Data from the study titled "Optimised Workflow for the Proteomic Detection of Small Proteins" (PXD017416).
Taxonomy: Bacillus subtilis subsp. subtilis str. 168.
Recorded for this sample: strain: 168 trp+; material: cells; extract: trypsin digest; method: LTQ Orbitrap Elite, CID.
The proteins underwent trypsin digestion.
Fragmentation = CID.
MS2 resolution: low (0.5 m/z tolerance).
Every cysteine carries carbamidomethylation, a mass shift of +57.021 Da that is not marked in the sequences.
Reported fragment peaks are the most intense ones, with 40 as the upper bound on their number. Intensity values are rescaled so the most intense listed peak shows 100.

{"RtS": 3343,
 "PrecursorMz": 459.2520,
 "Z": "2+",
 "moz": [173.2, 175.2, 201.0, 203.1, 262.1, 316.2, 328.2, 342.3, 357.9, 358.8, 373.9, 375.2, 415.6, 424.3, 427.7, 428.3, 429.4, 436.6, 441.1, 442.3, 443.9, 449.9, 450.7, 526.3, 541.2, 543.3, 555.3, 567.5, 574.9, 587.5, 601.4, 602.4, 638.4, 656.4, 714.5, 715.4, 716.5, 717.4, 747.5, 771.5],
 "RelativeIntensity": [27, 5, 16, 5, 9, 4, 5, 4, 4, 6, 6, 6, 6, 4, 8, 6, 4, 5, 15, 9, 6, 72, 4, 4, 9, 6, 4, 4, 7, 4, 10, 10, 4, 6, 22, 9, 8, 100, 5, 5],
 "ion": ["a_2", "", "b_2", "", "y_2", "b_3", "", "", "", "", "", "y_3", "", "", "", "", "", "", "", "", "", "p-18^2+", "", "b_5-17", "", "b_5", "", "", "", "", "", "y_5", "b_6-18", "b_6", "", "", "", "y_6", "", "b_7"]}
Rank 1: SLDQVLDK (prob. 0.99)
Theoretical neutral mass: 916.4866 Da
Matched intensity: 60%
Protein: Penicillin-binding protein 4 (pbpD, P40750)
Protein positions: 36-43
Measured neutral mass: 916.489 Da